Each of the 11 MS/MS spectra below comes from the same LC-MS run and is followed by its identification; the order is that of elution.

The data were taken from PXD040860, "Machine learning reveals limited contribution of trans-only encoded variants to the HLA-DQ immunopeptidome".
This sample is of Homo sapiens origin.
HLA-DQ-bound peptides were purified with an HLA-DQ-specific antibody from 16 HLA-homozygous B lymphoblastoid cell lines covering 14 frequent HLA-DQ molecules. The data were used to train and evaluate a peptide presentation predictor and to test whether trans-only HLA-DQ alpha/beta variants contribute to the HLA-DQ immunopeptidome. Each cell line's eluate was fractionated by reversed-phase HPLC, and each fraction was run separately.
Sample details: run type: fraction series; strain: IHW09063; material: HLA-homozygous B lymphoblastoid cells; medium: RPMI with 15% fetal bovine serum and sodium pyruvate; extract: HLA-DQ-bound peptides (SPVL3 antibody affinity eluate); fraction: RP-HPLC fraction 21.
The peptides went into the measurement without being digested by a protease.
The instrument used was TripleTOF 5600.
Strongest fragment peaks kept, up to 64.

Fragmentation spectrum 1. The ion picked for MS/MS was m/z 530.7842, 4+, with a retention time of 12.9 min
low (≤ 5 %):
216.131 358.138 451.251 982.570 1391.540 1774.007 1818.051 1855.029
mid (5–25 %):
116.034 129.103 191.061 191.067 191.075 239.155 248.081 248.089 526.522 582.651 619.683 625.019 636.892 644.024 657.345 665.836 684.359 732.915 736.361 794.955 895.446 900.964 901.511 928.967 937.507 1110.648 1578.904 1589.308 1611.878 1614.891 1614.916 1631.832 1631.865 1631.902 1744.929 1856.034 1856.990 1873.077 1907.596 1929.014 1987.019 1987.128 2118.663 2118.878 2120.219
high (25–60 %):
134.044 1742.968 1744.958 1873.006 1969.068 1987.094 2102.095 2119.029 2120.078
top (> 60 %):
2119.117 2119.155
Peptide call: KNSKFHRVIKDFMIQGGD
Reliability: 90%
Close rivals: -
Assignments: 116.034 is y1-H2O | 134.044 is y1 | 191.067 is y2 | 248.089 is y3 | 358.138 is y4-H2O | 526.522 is precursor-NH3++++ | 625.019 is b15+++ | 644.024 is b16+++ | 1110.648 is b9 | 1614.891 is b13-NH3 | 1631.902 is b13 | 1744.958 is b14 | 1855.029 is b15-H2O | 1856.034 is b15-NH3 | 1873.006 is b15 | 1969.068 is b17-H2O | 1987.094 is b17

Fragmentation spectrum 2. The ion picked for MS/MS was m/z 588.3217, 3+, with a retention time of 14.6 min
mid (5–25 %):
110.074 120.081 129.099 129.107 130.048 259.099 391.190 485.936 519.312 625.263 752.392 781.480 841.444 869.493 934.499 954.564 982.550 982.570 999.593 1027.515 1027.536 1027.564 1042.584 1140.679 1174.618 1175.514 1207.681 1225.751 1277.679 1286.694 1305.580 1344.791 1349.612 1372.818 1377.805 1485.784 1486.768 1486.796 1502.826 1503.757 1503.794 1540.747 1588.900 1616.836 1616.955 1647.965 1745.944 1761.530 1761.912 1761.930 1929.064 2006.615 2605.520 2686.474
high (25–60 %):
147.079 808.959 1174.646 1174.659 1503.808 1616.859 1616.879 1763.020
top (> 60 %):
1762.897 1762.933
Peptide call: NSKFHRVIKDFMIQ
Reliability: 90%
Close rivals: -
Assignments: 110.074 is immonium H | 120.081 is immonium F | 130.048 is y1-NH3 | 147.079 is y1 | 391.190 is y3 | 752.392 is b12++ | 808.959 is b13++ | 869.493 is b7 | 954.564 is a8 | 982.550 is b8 | 1207.681 is b10-H2O | 1286.694 is y10 | 1485.784 is b12-H2O | 1486.768 is b12-NH3 | 1486.796 is b12-H2O iso1 | 1503.794 is b12 | 1588.900 is a13 | 1616.879 is b13 | 1762.933 is precursor

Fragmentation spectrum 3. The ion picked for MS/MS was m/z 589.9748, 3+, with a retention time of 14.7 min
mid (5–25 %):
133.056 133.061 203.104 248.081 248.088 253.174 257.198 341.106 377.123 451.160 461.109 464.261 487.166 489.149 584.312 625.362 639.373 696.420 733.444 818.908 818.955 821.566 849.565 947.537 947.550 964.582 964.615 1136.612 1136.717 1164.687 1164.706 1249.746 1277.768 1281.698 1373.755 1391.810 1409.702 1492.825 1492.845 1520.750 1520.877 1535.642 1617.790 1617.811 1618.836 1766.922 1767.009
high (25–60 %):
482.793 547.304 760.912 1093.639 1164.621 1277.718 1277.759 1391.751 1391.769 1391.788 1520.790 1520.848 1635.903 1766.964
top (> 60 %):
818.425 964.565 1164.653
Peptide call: RPNRLIVDEAINEDN
Reliability: 99%
Close rivals: -
Assignments: 133.061 is y1 | 248.088 is y2 | 377.123 is y3 | 482.793 is b8++ | 547.304 is b9++ | 584.312 is precursor-NH3+++ | 639.373 is b11++ | 733.444 is b6-NH3 | 760.912 is b13++ | 818.425 is b14++ | 849.565 is b7 | 947.537 is b8-NH3 | 964.565 is b8 | 1093.639 is b9 | 1164.653 is b10 | 1249.746 is a11 | 1277.718 is b11 | 1373.755 is b12-H2O | 1391.769 is b12 | 1492.825 is a13 | 1520.790 is b13 | 1617.811 is b14-H2O | 1618.836 is b14-NH3 | 1635.903 is b14

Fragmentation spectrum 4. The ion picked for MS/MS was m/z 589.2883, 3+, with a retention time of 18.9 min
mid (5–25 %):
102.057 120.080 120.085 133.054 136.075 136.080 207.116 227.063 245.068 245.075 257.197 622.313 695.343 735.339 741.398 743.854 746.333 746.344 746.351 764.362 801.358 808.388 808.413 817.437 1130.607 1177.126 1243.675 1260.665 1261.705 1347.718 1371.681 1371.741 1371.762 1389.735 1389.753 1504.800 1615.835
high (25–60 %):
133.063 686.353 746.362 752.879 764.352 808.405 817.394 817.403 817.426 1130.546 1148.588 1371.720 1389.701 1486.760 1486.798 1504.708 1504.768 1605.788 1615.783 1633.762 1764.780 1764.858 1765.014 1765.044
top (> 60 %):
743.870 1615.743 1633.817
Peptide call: ESLYRDIRDIQDEN
Reliability: 90%
Close rivals: -
Assignments: 102.057 is a1 | 133.063 is y1 | 136.075 is immonium Y | 245.075 is y2-NH3 | 622.313 is b10-H2O++ | 686.353 is b11-H2O++ | 695.343 is b11++ | 743.870 is b12-H2O++ | 746.344 is b6-H2O | 752.879 is b12++ | 764.362 is b6 | 808.388 is b13-H2O++ | 817.394 is b13++ | 1130.546 is b9-H2O | 1148.588 is b9 | 1243.675 is b10-H2O | 1261.705 is b10 | 1371.720 is b11-H2O | 1389.701 is b11 | 1486.760 is b12-H2O | 1504.768 is b12 | 1605.788 is a13 | 1615.783 is b13-H2O | 1633.762 is b13

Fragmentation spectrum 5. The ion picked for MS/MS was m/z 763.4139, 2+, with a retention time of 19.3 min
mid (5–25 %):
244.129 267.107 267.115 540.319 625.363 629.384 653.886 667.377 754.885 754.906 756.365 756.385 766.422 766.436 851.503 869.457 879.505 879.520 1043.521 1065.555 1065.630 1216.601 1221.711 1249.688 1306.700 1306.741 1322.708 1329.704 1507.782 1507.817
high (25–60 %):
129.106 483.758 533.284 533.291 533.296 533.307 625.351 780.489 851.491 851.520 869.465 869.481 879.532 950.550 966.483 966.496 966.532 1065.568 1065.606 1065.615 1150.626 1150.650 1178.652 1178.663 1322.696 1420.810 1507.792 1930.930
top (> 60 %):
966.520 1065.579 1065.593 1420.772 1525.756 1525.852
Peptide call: VPLYRHIADLAGNS
Reliability: 99%
Close rivals: -
Assignments: 533.296 is b9++ | 625.351 is b11++ | 629.384 is b5 | 653.886 is b12++ | 667.377 is internal-PLYRH | 754.906 is precursor-NH3++ | 766.436 is b6 | 851.520 is a7 | 879.520 is b7 | 950.550 is b8 | 1065.579 is b9 | 1178.663 is b10 | 1216.601 is y11 | 1221.711 is a11 | 1249.688 is b11 | 1306.741 is b12 | 1329.704 is y12 | 1420.772 is b13

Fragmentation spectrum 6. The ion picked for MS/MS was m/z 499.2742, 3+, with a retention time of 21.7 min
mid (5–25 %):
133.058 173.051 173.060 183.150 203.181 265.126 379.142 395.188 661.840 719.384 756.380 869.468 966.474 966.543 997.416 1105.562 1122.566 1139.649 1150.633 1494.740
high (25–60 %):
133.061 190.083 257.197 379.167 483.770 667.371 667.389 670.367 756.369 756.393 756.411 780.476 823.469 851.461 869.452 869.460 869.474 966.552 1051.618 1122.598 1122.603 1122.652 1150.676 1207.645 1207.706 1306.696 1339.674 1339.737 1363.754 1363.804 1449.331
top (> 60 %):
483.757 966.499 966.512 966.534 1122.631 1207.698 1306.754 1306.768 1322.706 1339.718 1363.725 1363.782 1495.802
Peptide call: GVPLYRHIADLAGN
Reliability: 90%
Close rivals: -
Assignments: 133.061 is y1 | 173.060 is y2-NH3 | 190.083 is y2 | 483.757 is y9++ | 661.840 is y12-NH3++ | 667.371 is internal-PLYRH | 670.367 is y12++ | 823.469 is b7 | 966.512 is y9 | 1105.562 is b10-NH3 | 1122.603 is b10 | 1306.754 is b12 | 1322.706 is y12-NH3 | 1339.718 is y12 | 1363.754 is b13 | 1495.802 is precursor

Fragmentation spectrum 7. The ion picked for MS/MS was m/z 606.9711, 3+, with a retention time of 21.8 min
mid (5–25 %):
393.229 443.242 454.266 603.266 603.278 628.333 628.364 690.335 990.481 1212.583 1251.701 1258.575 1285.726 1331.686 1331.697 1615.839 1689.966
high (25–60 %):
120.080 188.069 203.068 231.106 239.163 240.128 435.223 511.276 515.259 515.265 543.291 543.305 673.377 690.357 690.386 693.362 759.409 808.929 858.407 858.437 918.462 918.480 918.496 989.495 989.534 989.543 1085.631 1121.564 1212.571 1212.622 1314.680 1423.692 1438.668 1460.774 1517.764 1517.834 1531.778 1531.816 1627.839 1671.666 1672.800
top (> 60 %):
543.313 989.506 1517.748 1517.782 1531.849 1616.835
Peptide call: SDVGEFRAVTELGRPDA
Reliability: 90%
Close rivals: -
Assignments: 120.080 is immonium F | 203.068 is b2 | 515.259 is y5 | 628.333 is y6 | 759.409 is b14++ | 808.929 is y15++ | 858.437 is y8 | 1314.680 is y12-NH3 | 1331.697 is y12 | 1460.774 is y13 | 1517.764 is b14 | 1616.835 is y15

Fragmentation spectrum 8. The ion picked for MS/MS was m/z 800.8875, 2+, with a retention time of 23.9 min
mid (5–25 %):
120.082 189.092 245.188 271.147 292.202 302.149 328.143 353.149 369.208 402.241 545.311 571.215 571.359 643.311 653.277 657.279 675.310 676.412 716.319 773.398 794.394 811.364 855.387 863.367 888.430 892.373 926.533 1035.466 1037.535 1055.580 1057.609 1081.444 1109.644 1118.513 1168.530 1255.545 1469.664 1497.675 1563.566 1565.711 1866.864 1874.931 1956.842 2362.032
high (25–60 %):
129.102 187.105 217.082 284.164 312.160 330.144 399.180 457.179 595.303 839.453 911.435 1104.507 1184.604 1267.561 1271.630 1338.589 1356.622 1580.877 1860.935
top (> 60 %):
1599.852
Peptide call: DTLSEESYKDSTLI
Reliability: 99%
Close rivals: -
Assignments: 189.092 is a2 | 217.082 is b2 | 245.188 is y2 | 312.160 is b3-H2O | 399.180 is b4-H2O | 657.279 is b6-H2O | 675.310 is b6 | 676.412 is y6 | 839.453 is y7 | 926.533 is y8 | 1035.466 is b9-H2O | 1037.535 is y9-H2O | 1055.580 is y9 | 1168.530 is b10 | 1184.604 is y10 | 1255.545 is b11 | 1271.630 is y11 | 1338.589 is b12-H2O | 1356.622 is b12 | 1469.664 is b13

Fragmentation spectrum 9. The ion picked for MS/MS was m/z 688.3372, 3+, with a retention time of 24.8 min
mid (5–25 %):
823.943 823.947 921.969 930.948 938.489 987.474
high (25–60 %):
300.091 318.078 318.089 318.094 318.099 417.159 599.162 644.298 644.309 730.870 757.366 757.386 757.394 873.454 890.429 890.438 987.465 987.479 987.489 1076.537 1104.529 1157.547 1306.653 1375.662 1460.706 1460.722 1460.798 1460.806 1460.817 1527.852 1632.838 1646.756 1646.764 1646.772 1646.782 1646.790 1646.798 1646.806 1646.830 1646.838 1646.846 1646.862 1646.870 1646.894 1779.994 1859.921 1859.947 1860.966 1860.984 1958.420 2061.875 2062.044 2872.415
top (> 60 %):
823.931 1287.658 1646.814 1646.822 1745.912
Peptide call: DSDVGEFRAVTELGRPDAE
Reliability: 90%
Close rivals: -
Assignments: 300.091 is b3-H2O | 318.094 is b3 | 417.159 is b4 | 644.298 is y6 | 730.870 is y13++ | 757.386 is y7 | 823.931 is y15++ | 873.454 is y16++ | 921.969 is y17-H2O++ | 930.948 is y17++ | 987.474 is y9 | 1076.537 is b10 | 1157.547 is y11 | 1460.722 is y13 | 1632.838 is b15 | 1646.814 is y15 | 1745.912 is y16 | 1860.966 is y17

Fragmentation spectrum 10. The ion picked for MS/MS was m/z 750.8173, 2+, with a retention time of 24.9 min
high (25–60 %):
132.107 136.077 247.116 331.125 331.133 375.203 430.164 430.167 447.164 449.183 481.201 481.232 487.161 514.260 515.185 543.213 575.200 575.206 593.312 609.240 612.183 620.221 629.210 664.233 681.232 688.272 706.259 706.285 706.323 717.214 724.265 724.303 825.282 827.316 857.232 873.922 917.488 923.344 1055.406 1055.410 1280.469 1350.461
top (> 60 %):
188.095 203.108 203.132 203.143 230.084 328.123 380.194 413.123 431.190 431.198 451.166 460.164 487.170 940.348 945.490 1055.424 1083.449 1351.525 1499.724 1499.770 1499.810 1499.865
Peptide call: NTDETYCIDNEAL
Reliability: 99%
Close rivals: -
Assignments: 132.107 is y1 | 136.077 is immonium Y | 203.143 is y2 | 331.125 is b3 | 430.164 is internal-DNEA | 460.164 is b4 | 543.213 is b5-H2O | 706.259 is b6-H2O | 724.265 is b6 | 827.316 is b7 | 923.344 is b8-NH3 | 940.348 is b8 | 1055.406 is b9 | 1280.469 is b11-H2O | 1351.525 is b12-H2O

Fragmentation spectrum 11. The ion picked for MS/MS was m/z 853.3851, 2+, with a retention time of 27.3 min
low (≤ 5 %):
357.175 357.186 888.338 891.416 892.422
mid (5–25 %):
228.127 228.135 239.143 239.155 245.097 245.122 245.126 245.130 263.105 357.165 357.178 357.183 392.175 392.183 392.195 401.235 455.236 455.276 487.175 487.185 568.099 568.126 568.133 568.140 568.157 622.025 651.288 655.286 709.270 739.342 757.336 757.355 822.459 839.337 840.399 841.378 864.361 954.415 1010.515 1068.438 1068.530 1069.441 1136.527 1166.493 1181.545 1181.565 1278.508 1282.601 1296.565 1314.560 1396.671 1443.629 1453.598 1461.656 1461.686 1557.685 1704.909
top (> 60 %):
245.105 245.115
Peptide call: INEVDADGNGTIDFPE
Reliability: 90%
Close rivals: -
Assignments: 228.135 is b2 | 245.115 is y2 | 357.178 is b3 | 392.183 is y3 | 757.336 is b7 | 892.422 is y8 | 1069.441 is b11-NH3 | 1181.545 is b12-H2O | 1296.565 is b13-H2O | 1443.629 is b14-H2O | 1461.656 is b14